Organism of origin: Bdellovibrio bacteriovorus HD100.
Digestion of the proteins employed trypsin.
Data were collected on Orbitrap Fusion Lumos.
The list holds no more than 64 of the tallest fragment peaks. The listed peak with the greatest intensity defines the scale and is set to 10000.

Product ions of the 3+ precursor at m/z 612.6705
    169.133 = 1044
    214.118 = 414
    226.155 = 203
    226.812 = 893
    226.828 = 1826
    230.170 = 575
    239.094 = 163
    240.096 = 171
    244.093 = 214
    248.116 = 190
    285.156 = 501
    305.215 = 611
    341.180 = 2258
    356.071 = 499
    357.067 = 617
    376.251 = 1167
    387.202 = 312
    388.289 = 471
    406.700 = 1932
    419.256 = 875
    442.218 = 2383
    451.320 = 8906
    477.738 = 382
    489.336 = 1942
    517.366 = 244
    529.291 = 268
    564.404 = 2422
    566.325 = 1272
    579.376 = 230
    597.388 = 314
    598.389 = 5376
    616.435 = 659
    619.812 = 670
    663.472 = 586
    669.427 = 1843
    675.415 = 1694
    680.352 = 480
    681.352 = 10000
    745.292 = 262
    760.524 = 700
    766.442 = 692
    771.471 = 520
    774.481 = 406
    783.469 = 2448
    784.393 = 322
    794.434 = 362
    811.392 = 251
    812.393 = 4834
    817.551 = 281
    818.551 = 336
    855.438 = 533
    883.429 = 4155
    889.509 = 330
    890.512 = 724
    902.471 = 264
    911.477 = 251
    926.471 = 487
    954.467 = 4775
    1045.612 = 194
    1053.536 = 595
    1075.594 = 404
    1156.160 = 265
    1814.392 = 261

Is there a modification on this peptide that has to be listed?
Yes, modified as follows: a TMTpro tag on the N-terminus and a TMTpro tag on K11.

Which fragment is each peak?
[(451.320, "y1"), (598.389, "y2"), (669.427, "y3"), (783.469, "y4"), (419.256, "b1"), (566.325, "b2"), (681.352, "b3"), (812.393, "b4"), (883.429, "b5"), (954.467, "b6"), (1053.536, "b7"), (766.442, "y4-NH3"), (784.393, "a4"), (855.438, "a5"), (926.471, "a6"), (214.118, "internal VN"), (285.156, "internal AVN"), (305.215, "whole tag")]

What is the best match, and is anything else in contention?
(tmtpro)-NFDMAAVNAFK(tmtpro)
Confidence: 0.99
Another precursor seems to contribute: (tmtpro)-AIWVDQGPVLK(tmtpro), 3+, precursor 612.04. Ions: b2 489.336, y2 564.404, y3 663.472, b3 675.415, y4 760.524, b4 774.481, y5 817.551, b5 889.509